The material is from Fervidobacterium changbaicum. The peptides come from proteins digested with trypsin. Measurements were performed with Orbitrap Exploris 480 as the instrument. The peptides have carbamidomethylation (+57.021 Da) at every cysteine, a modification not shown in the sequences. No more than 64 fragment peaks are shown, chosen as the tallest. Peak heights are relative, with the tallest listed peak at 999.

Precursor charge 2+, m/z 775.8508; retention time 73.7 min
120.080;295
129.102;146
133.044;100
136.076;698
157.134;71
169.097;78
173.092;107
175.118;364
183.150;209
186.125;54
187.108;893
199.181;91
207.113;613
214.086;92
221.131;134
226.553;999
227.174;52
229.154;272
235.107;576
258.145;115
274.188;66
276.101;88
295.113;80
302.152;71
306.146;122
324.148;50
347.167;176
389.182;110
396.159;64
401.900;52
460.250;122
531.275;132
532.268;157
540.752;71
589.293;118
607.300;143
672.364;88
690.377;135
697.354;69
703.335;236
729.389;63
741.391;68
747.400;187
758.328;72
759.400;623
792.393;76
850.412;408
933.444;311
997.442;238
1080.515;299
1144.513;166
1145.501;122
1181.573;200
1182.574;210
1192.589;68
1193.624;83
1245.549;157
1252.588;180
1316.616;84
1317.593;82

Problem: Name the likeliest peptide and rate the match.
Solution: AYATFM(ox)FNELGDR (almost certain, 99%)

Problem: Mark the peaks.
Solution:
120.080 imm F
136.076 imm Y
175.118 y1
207.113 a2
235.107 b2
306.146 b3
347.167 y3
389.182 b4-H2O
396.159 internal TFM(ox)
460.250 y4
589.293 y5
703.335 y6
850.412 y7
933.444 y8-CH4SO
997.442 y8
1080.515 y9-CH4SO
1144.513 y9
1245.549 y10
1252.588 y11-CH4SO